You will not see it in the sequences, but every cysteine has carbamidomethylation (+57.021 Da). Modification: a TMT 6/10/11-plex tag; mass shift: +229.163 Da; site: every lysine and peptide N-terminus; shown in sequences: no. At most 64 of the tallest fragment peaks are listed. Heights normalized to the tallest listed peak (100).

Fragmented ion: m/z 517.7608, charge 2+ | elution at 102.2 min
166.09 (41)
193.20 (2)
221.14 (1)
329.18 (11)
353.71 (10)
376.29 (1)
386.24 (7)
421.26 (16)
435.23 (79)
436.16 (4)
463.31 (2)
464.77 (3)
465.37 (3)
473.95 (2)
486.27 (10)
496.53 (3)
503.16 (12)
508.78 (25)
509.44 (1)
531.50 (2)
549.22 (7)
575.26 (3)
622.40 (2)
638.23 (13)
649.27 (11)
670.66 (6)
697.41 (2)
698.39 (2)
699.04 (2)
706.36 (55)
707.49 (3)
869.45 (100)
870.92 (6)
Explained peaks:
* 166.09 = y1
* 329.18 = y2
* 386.24 = y3
* 486.27 = b3
* 508.78 = p-H2O++
* 549.22 = y4
* 649.27 = b4
* 706.36 = b5
* 707.49 = b5 isotope
* 869.45 = b6
Likeliest peptide: AGQYGYF, very high
Error: -0.1 ppm
Intensity explained: 60%
Backbone bonds with an ion: 4 of 6
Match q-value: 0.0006
Species: Paratrimastix pyriformis
Termini: one end was not made by the enzyme

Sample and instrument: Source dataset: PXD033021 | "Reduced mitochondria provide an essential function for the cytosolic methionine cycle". Derived from Paratrimastix pyriformis. Recorded for this sample: material: cells; tmt channels: differential centrifugation subcellular fractions (LOPIT). Proteolysis was carried out with trypsin. MS instrument: Orbitrap Fusion | fragmentation: CID. MS2 resolution: low (0.5 m/z tolerance).